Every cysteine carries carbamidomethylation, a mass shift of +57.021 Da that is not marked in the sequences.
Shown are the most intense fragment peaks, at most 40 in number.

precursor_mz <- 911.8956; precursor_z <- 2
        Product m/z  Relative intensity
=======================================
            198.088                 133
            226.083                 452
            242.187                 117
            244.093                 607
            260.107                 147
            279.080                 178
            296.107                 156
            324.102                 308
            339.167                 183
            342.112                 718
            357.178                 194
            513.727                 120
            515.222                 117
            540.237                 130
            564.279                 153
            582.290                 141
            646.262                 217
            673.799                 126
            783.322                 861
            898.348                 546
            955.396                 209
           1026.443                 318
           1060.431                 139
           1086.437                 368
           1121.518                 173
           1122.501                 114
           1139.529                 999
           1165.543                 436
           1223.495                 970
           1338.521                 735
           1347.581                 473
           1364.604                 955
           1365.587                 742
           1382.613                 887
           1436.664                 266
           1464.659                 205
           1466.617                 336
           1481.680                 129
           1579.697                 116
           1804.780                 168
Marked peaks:
- 342.112: y2+
- 955.396: y8+
- 1086.437: y9+
- 1223.495: y10+
- 1338.521: y11+
- 1466.617: y12+
- 1579.697: y13+
- 244.093: b2+
- 357.178: b3+
- 1139.529: b9+
- 1382.613: b12+
- 1481.680: b13+
- 324.102: y2-H2O+
- 226.083: b2-H2O+
- 339.167: b3-H2O+
- 582.290: b5-H2O+
- 1121.518: b9-H2O+
- 1122.501: b9-NH3+
- 1364.604: b12-H2O+
- 1365.587: b12-NH3+
- 1464.659: b13-NH3+
- 242.187: internal LK
- 260.107: internal VC
- 540.237: internal DHMR
Putative peptide: QDLKDHMRDAGDVCY (confident, 99%)
Chemical formula: C74H115N23O27S2
Error: -0.4 ppm
Share of listed intensity explained: 69%
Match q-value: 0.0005
Species: Caenorhabditis elegans
Order not fixed by the main ion series: Q1-D2, R8-D9, A10-D12, C14-Y15

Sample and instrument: The sample derives from Caenorhabditis elegans. Recorded for this sample: strain: syp-4::ha(ie29); gfp::cosa-1(meIs8); genotype: HA-tagged SYP-4, GFP-tagged COSA-1; material: meiotic nuclei from germline; time: young adult (48 hours after L1); medium: peptone-enriched nematode growth medium with E. coli OP50; treatment: bait: anti-HA antibody (SYP-4::HA); extract: anti-HA immunoprecipitation, in-gel digestion. Digested with chymotrypsin.